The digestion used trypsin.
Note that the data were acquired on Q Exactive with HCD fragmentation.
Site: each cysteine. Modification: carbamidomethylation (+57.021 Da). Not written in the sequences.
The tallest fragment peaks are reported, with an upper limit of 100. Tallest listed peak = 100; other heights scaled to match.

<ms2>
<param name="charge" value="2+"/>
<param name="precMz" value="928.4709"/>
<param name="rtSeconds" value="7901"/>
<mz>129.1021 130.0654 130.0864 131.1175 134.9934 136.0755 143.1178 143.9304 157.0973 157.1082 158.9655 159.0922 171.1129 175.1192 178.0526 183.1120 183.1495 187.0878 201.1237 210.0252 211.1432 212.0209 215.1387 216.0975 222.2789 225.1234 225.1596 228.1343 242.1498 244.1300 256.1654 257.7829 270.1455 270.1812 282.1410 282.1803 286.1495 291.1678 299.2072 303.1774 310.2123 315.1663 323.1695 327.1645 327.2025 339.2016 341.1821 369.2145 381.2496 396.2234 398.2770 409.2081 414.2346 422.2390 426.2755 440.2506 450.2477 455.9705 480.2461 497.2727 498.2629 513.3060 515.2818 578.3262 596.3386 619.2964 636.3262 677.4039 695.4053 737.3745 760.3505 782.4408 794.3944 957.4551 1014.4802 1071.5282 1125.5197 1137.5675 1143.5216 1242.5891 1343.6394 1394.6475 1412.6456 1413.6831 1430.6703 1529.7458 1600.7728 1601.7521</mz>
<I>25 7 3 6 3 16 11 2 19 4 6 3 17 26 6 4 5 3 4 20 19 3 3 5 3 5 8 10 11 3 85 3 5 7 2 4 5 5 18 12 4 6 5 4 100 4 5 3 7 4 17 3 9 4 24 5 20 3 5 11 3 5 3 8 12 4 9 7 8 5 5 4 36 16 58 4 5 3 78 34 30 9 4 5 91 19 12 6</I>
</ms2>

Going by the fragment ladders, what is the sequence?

The precursor at m/z 928.4709 with charge 2+ has a neutral mass of 1854.927 Da.

y ladder (C-terminus first), start = water + proton (19.018):
y1 175.1192: +156.1014 = R
y2 303.1774: +128.0582 = Q
y3 450.2477: +147.0703 = F
y4 636.3262: +186.0785 = W
y5 737.3745: +101.0483 = T
y6 794.3944: +57.0199 = G
y7 957.4551: +163.0607 = Y
y8 1014.4802: +57.0251 = G
y9 1143.5216: +129.0414 = E
y10 1242.5891: +99.0675 = V
y11 1343.6394: +101.0503 = T
y12 1430.6703: +87.0309 = S
y13 1529.7458: +99.0755 = V
y14 1600.7728: +71.0270 = A
End of the y ladder to MH+: 255.16 = a gap, perhaps R + V

b ions: N-terminus first, starting mass one proton (1.007):
b(n) 157.0973: +156.0900 = a gap, perhaps R, or G + V
b(n) 256.1654: +99.0681 = V
b(n) 327.2025: +71.0371 = A
b(n) 426.2755: +99.0730 = V
b(n) 513.3060: +87.0305 = S

Result: [156.0900]VAVSTVEGYGTWFQR, incomplete where a mass is shown.

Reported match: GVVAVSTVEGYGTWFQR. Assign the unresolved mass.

Gap 156.0900 -> GV (156.090)
Its calculated mass is 1854.926 Da, and the precursor gives 1854.927.

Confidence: 99%
Annotated peaks:
129.1021 a2
136.0755 imm(Y)
143.1178 internal VA-CO
157.0973 b2
157.1082 y1-H2O
159.0922 imm(W)
171.1129 internal VA
175.1192 y1
183.1120 internal TV-H2O
201.1237 internal TV
256.1654 b3
270.1812 internal VVA
286.1495 y2-NH3
299.2072 a4
303.1774 y2
327.2025 b4
398.2770 a5
426.2755 b5
450.2477 y3
513.3060 b6
596.3386 b7-H2O
619.2964 y4-NH3
636.3262 y4
695.4053 b8-H2O
737.3745 y5
794.3944 y6
957.4551 y7
1014.4802 y8
1125.5197 y9-H2O
1143.5216 y9
1242.5891 y10
1343.6394 y11
1430.6703 y12
1529.7458 y13
1600.7728 y14